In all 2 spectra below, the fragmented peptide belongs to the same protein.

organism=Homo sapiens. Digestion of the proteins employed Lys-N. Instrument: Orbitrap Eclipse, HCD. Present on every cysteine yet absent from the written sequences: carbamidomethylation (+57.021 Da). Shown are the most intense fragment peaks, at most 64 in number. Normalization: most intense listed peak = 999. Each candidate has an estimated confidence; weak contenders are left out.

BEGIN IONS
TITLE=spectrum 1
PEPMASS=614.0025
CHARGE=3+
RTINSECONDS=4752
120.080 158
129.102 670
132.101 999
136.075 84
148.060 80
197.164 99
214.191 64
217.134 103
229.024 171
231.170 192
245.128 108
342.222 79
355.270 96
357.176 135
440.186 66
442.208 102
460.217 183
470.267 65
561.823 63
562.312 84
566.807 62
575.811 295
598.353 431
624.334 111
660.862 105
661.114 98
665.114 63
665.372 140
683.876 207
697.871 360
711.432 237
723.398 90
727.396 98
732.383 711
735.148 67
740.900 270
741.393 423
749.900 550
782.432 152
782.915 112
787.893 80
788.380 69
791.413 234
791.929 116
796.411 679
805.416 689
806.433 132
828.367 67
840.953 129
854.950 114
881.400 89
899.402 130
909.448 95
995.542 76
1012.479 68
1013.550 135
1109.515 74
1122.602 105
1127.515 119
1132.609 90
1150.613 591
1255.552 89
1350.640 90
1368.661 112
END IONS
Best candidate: KILQDIASGSHPFSQVL (confidence 99%)
Explained peaks:
* 120.080 = imm(F)
* 132.101 = y1+
* 214.191 = a2+
* 217.134 = int(PF-CO)
* 231.170 = y2+
* 245.128 = int(PF)
* 355.270 = b3+
* 357.176 = int(LQD)
* 460.217 = int(PFSQ)
* 566.807 = b11-H2O++
* 575.811 = b11++
* 598.353 = b5+
* 624.334 = b12++
* 697.871 = b13++
* 711.432 = b6+
* 732.383 = b14-H2O++
* 741.393 = b14++
* 796.411 = b15-H2O++
* 805.416 = b15++
* 854.950 = b16++
* 995.542 = b10-H2O+
* 1013.550 = b10+
* 1132.609 = b11-H2O+
* 1150.613 = b11+

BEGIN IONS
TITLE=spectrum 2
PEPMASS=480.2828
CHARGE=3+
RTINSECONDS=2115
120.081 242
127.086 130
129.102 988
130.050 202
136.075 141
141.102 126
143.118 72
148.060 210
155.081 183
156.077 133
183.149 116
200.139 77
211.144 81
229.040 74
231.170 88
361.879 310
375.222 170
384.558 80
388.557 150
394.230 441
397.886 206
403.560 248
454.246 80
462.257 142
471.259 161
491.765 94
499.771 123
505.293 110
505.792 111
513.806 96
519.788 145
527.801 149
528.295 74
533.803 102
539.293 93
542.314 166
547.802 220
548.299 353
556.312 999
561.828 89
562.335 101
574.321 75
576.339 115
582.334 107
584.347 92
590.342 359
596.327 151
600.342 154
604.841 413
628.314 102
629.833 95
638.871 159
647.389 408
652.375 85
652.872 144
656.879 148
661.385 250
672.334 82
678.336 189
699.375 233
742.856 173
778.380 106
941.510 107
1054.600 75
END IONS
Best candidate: KRAVEDKNIGPLV (confidence 99%)
Explained peaks:
* 231.170 = y2+
* 462.257 = b8-H2O++
* 471.259 = b8++
* 527.801 = b9++
* 542.314 = y10++
* 547.802 = b10-NH3++
* 556.312 = b10++
* 584.347 = b5+
* 596.327 = b11-NH3++
* 604.841 = b11++
* 652.375 = b12-H2O++
* 652.872 = b12-NH3++
* 661.385 = b12++
* 699.375 = b6+
* 941.510 = b8+
* 1054.600 = b9+

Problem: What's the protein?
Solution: NADH-ubiquinone oxidoreductase 75 kDa subunit, mitochondrial (NDUFS1, P28331).

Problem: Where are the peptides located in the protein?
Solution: KRAVEDKNIGPLV (157-169), KILQDIASGSHPFSQVL (450-466).

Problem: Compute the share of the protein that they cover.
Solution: 30 of 727 residues, which is 4%.